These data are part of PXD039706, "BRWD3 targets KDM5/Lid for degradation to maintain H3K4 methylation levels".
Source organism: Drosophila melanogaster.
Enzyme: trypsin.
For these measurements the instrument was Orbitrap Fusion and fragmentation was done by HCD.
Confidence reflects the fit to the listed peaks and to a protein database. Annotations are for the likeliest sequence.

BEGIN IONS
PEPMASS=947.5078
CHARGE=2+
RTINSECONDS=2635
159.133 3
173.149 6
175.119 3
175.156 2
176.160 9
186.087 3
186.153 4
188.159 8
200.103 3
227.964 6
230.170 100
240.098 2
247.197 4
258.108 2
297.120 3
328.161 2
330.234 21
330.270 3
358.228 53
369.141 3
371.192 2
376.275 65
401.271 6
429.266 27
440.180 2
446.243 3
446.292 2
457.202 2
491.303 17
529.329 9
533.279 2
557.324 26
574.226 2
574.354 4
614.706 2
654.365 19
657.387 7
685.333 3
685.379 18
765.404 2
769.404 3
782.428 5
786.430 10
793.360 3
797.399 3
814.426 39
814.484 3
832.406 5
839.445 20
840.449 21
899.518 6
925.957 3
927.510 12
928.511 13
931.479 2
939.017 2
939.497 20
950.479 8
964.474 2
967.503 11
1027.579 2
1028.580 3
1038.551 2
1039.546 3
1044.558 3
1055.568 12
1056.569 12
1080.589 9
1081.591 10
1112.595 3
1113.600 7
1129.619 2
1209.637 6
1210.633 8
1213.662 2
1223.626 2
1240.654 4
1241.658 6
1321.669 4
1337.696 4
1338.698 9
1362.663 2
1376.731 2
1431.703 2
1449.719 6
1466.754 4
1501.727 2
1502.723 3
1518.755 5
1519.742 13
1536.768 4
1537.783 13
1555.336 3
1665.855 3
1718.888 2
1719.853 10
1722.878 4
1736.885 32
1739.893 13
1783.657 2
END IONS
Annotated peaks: {"230.170": "intact tag", "376.275": "y1", "358.228": "b1", "814.426": "b5", "429.266": "b2", "557.324": "b3", "330.234": "a1", "840.449": "y5 iso1", "839.445": "y5", "654.365": "y3", "685.379": "b4", "491.303": "y2", "928.511": "b6 iso1", "1056.569": "b7 iso1", "1055.568": "b7", "927.510": "b6", "967.503": "y6", "786.430": "a5", "1081.591": "y7 iso1", "1080.589": "y7", "529.329": "a3", "950.479": "y6-NH3", "1210.633": "y8 iso1", "657.387": "a4", "401.271": "a2", "1241.658": "b9 iso1", "1209.637": "y8", "899.518": "a6", "782.428": "y4", "1240.654": "b9", "1337.696": "y9", "186.087": "int QG", "1112.595": "b8", "1028.580": "a7 iso1", "200.103": "int AQ", "797.399": "b5-NH3", "328.161": "int AQQ", "1027.579": "a7", "765.404": "y4-NH3", "258.108": "int QE", "240.098": "int QE-H2O", "1223.626": "b9-NH3", "1038.551": "b7-NH3", "371.192": "int QEI", "457.202": "int AQQE"}
Best hit: (+229.16)-QAQQEIQGQYDK(+229.16)
Confidence: very high
Could also be: none close
Modified residues: a TMT 6/10/11-plex tag on the N-terminus and a TMT 6/10/11-plex tag on K12
Formula: C76[13C]8H134N20[15N]2O27
Theoretical neutral mass: 1892.9998 Da
Share of listed intensity explained: 70%
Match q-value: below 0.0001
From protein: RE02040p (TwdlY, Q8IR10)
Position in protein: 180-191
Taxon: Drosophila melanogaster
Precursor neutral mass: 1893.001 Da
Residues the ladder does not order: none